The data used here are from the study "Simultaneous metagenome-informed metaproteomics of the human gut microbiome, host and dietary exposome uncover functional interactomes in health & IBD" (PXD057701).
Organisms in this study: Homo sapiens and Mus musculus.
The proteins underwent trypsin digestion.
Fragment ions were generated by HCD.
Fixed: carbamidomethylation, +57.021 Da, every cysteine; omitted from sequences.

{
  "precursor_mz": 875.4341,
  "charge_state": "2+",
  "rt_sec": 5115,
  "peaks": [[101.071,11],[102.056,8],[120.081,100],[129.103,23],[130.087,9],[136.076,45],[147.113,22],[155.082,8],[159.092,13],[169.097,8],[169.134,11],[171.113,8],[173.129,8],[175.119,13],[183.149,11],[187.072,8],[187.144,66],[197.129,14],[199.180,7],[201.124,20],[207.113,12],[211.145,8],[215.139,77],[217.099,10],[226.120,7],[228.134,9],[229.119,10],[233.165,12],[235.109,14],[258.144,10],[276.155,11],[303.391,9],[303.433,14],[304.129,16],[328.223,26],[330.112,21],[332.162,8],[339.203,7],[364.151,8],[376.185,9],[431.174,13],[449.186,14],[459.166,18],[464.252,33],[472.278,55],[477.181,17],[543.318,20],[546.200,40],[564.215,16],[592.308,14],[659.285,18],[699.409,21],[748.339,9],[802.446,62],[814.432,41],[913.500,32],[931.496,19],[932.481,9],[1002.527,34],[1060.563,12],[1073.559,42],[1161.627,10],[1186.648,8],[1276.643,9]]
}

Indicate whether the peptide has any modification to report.
Yes, it has cyclisation to pyroglutamate on the N-terminus.

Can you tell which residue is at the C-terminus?
Lysine [K].

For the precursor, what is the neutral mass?
1748.854 Da, from (m/z − 1.00728) × 2.

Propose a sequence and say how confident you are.
[-17.0265]-QMSFSLAAEPIQGPYK [high]

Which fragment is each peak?
120.08 -> imm. F, 802.45 -> y_7, 136.08 -> imm. Y, 1073.56 -> y_10, 546.20 -> b_5-H2O, 1002.53 -> y_9, 464.25 -> y_4, 129.10 -> y_1-H2O, 147.11 -> y_1, 330.11 -> b_3, 201.12 -> internal-SL, 931.50 -> y_8, 459.17 -> b_4-H2O, 659.29 -> b_6-H2O, 477.18 -> b_4, 564.22 -> b_5, 592.31 -> y_5, 449.19 -> a_4, 235.11 -> internal-SF, 207.11 -> internal-SF-CO, 101.07 -> imm. Q, 183.15 -> internal-PI-CO, 217.10 -> internal-SF-H2O, 748.34 -> b_7, 130.09 -> y_1-NH3, 155.08 -> internal-GP, 102.06 -> imm. E, 211.15 -> internal-PI, 1186.65 -> y_11, 173.13 -> internal-SL-CO, 339.20 -> internal-PIQ

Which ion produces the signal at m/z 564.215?
The peak at m/z 564.215 is the ion b_5, which here means the first 5 residues (QMSFS), charge 1+.